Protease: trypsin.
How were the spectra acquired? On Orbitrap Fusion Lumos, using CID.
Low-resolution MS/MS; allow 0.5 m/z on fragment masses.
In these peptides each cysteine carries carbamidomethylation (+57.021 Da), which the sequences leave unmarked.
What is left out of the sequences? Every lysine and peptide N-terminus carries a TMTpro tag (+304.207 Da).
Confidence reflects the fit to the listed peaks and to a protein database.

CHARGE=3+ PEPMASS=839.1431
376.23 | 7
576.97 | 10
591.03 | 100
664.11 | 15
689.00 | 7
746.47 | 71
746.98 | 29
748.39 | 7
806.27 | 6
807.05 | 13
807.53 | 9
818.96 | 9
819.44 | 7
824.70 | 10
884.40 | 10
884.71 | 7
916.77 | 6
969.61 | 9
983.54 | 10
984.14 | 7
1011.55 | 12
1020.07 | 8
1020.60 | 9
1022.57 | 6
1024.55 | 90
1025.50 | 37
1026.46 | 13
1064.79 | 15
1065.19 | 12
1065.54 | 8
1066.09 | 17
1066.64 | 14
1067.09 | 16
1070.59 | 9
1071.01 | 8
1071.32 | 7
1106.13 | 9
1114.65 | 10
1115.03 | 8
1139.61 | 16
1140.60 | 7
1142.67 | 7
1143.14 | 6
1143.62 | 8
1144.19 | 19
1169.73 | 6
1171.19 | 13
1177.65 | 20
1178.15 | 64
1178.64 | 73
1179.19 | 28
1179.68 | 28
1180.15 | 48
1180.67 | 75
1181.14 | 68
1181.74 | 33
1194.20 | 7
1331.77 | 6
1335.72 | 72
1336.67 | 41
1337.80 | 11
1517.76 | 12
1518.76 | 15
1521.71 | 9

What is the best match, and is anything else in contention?
ATTGLKPVDSGCVAYVLR, probability 0.99

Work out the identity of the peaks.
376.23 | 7 b1
576.97 | 10 unknown
591.03 | 100 b6(2+)
664.11 | 15 unknown
689.00 | 7 b8(2+)
746.47 | 71 b9(2+)
746.98 | 29 unknown
748.39 | 7 b5
806.27 | 6 unknown
807.05 | 13 unknown
807.53 | 9 unknown
818.96 | 9 b11(2+)
819.44 | 7 unknown
824.70 | 10 unknown
884.40 | 10 y13(2+)
884.71 | 7 unknown
916.77 | 6 unknown
969.61 | 9 y15(2+)
983.54 | 10 b14(2+)
984.14 | 7 unknown
1011.55 | 12 y16-NH3(2+) or y16-H2O(2+)
1020.07 | 8 y16(2+)
1020.60 | 9 unknown
1022.57 | 6 unknown
1024.55 | 90 y9
1025.50 | 37 y9 13C
1026.46 | 13 unknown
1064.79 | 15 unknown
1065.19 | 12 b15(2+)
1065.54 | 8 unknown
1066.09 | 17 unknown
1066.64 | 14 unknown
1067.09 | 16 unknown
1070.59 | 9 y17(2+)
1071.01 | 8 unknown
1071.32 | 7 unknown
1106.13 | 9 unknown
1114.65 | 10 b16(2+)
1115.03 | 8 unknown
1139.61 | 16 y10
1140.60 | 7 y10 13C
1142.67 | 7 unknown
1143.14 | 6 unknown
1143.62 | 8 unknown
1144.19 | 19 unknown
1169.73 | 6 unknown
1171.19 | 13 b17(2+)
1177.65 | 20 unknown
1178.15 | 64 unknown
1178.64 | 73 unknown
1179.19 | 28 unknown
1179.68 | 28 unknown
1180.15 | 48 unknown
1180.67 | 75 b6
1181.14 | 68 unknown
1181.74 | 33 unknown
1194.20 | 7 unknown
1331.77 | 6 unknown
1335.72 | 72 y12
1336.67 | 41 y12 13C
1337.80 | 11 unknown
1517.76 | 12 unknown
1518.76 | 15 unknown
1521.71 | 9 unknown

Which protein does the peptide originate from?
Endoplasmic reticulum transmembrane helix translocase (ATP13A1, Q9HD20), residues 399 to 416.

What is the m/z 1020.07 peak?
Peak at m/z 1020.07, assigned y16(2+): the last 16 residues (TGLKPVDSGCVAYVLR), charge 2+.

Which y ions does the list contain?
y9, y10, y12, y13, y15, y16 and y17.

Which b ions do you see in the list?
b1, b5, b6, b8, b9, b11, b14, b15, b16 and b17.